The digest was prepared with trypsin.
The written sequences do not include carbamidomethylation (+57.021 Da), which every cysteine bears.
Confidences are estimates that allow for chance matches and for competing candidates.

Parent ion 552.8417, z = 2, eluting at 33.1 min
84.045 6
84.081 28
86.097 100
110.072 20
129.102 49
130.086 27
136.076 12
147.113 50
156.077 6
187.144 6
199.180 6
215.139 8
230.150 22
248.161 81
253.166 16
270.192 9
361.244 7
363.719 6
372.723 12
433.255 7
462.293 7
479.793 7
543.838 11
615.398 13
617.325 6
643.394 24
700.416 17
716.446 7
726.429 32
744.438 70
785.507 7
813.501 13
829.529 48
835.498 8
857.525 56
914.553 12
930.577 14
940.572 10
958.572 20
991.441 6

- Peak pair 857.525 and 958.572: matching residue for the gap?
  Delta = 101.047; match: threonine (T) (residue mass 101.048).

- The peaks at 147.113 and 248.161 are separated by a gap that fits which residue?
  They sit 101.048 apart, and that matches threonine (T) (residue mass 101.048).

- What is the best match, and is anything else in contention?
  * LRYPITITK (99%)

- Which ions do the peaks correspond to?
  - 147.113: y(1)
- 248.161: y(2)
- 361.244: y(3)
- 462.293: y(4)
- 835.498: y(7)
- 270.192: b(2)
- 433.255: b(3)
- 643.394: b(5)
- 744.438: b(6)
- 372.723: b(6)++
- 857.525: b(7)
- 958.572: b(8)
- 479.793: b(8)++
- 129.102: y(1)-H2O
- 130.086: y(1)-NH3
- 230.150: y(2)-H2O
- 253.166: b(2)-NH3
- 726.429: b(6)-H2O
- 363.719: b(6)-H2O++
- 940.572: b(8)-H2O
- 615.398: a(5)
- 716.446: a(6)
- 829.529: a(7)
- 930.577: a(8)
- 543.838: parent-H2O++
- 187.144: internal-IT-CO
- 215.139: internal-IT
- 84.081: imm(K-NH3)
- 86.097: imm(L/I)
- 136.076: imm(Y)

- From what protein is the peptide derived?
  RNA polymerase II subunit A C-terminal domain phosphatase (SMACR_08633, A0A8S8ZGJ3), residues 11 to 19.

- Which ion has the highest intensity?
  At m/z 86.097 the ion is imm(L/I), which denotes the immonium ion of leucine or isoleucine.

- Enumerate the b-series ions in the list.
  b2, b3, b5, b6, b7 and b8.